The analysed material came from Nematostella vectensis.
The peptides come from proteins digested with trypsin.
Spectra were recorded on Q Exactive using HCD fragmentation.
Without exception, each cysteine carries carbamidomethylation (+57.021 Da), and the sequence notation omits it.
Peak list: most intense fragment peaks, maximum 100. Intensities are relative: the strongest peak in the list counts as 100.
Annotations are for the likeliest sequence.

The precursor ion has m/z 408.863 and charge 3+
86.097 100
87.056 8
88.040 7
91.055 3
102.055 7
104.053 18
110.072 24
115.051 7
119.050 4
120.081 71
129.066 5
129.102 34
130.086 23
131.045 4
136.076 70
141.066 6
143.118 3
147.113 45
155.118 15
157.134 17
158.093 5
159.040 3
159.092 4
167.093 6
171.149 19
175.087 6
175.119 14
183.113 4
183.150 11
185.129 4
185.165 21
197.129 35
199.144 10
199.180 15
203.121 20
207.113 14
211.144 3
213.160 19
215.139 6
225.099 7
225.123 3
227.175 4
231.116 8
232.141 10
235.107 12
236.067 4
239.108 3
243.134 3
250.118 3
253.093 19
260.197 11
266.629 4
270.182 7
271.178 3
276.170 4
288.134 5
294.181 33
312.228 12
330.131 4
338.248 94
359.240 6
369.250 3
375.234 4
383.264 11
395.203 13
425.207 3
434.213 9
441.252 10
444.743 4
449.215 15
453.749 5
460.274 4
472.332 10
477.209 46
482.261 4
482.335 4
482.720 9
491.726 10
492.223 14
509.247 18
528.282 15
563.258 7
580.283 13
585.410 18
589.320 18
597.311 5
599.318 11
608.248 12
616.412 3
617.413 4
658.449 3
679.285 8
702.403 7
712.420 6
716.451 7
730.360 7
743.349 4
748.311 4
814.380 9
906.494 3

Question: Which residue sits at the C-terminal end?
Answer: K, lysine.

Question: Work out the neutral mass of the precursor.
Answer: (m/z − 1.00728) × 3 = 1223.567 Da.

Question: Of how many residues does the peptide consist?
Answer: Residues: 10.

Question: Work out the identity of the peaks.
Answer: 86.097 immonium L/I | 120.081 immonium F | 477.209 b4-H2O | 147.113 y1 | 129.102 y1-H2O | 294.181 y2 | 110.072 immonium H | 130.086 y1-NH3 | 104.053 immonium M | 528.282 y4 | 608.248 b5-H2O | 599.318 y5 | 491.726 y8 2+ | 441.252 y3 | 482.720 y8-H2O 2+ | 434.213 y7 2+ | 679.285 b6-H2O | 730.360 y6 | 88.040 immonium D | 102.055 a1 | 215.139 a2 | 276.170 y2-H2O | 239.108 b4-H2O 2+ | 243.134 b2 | 425.207 y7-H2O 2+ | 225.123 b2-H2O

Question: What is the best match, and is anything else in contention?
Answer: ELDHMASFFK (prob. 99%)

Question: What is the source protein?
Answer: Xylose isomerase (NEMVEDRAFT_v1g229384, A7S4Q7), residues 168 to 177.

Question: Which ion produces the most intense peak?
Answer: The peak at m/z 86.097 is assigned to immonium L/I, which represents the immonium ion of leucine or isoleucine.